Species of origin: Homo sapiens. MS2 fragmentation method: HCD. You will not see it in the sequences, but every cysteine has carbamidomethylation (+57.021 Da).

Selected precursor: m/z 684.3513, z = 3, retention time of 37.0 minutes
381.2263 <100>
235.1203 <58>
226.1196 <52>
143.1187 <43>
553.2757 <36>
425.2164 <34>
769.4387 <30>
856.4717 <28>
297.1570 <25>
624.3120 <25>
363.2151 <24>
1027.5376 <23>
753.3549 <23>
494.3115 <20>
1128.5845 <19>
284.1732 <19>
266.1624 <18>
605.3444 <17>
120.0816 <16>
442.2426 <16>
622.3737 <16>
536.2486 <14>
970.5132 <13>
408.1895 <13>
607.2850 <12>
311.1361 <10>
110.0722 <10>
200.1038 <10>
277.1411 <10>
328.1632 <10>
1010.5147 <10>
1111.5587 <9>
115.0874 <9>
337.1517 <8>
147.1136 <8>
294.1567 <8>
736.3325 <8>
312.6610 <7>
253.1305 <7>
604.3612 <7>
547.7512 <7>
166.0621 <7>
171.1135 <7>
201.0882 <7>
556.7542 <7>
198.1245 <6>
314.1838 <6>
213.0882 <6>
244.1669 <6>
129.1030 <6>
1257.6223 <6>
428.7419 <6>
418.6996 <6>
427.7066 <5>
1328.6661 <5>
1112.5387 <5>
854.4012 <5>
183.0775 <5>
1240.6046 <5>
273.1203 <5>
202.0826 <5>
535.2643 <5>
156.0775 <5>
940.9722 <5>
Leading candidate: GIPQAQQAETGNSFQLPHK
Estimated confidence: 0.99
Theoretical neutral mass: 2050.0232 Da
From protein: Insulin-like peptide INSL5 (INSL5, Q9Y5Q6)
Protein positions: 52-70
Neutral mass: 2050.032 Da
Labelled peaks: 147.1136 -> y1, 284.1732 -> y2, 381.2263 -> y3, 494.3115 -> y4, 622.3737 -> y5, 769.4387 -> y6, 856.4717 -> y7, 428.7419 -> y7++, 970.5132 -> y8, 1027.5376 -> y9, 1128.5845 -> y10, 1257.6223 -> y11, 1328.6661 -> y12, 940.9722 -> y17++, 171.1135 -> b2, 129.1030 -> y1-H2O, 266.1624 -> y2-H2O, 363.2151 -> y3-H2O, 605.3444 -> y5-NH3, 1010.5147 -> y9-NH3, 1111.5587 -> y10-NH3, 1240.6046 -> y11-NH3, 143.1187 -> a2, 183.0775 -> internal-AE-H2O, 198.1245 -> internal-PQ-CO, 200.1038 -> internal-QA, 201.0882 -> internal-AE, 202.0826 -> internal-NS, 226.1196 -> internal-PQ, 235.1203 -> internal-PH, 273.1203 -> internal-TGN, 297.1570 -> internal-PQA, 328.1632 -> internal-QAQ, 425.2164 -> internal-PQAQ, 553.2757 -> internal-PQAQQ, 624.3120 -> internal-PQAQQA, 110.0722 -> imm(H), 120.0816 -> imm(F)